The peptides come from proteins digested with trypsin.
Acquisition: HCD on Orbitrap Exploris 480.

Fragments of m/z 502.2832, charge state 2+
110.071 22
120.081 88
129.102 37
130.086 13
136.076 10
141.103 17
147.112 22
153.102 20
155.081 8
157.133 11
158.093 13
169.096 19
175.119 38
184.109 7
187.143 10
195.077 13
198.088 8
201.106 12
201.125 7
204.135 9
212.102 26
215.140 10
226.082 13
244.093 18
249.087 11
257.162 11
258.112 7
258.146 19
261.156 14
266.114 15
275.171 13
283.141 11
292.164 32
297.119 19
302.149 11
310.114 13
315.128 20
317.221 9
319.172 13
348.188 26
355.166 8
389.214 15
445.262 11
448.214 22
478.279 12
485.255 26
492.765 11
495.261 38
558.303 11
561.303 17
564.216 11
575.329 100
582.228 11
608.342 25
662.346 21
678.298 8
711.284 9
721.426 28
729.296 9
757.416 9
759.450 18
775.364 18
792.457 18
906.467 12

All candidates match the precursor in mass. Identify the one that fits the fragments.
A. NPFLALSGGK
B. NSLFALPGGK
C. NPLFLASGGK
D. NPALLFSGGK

It is D, NPALLFSGGK. The matched b and y ions number 7 for A, 4 for B, 7 for C and 11 for D.

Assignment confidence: near certain
Identified fragments: 120.08 Imm-F, 129.10 y1-H2O, 130.09 y1-NH3, 147.11 y1, 184.11 a2, 195.08 b2-NH3, 204.14 y2, 212.10 b2, 261.16 y3, 266.11 b3-NH3, 283.14 b3, 348.19 y4, 445.26 y9++, 495.26 y5, 608.34 y6, 721.43 y7, 792.46 y8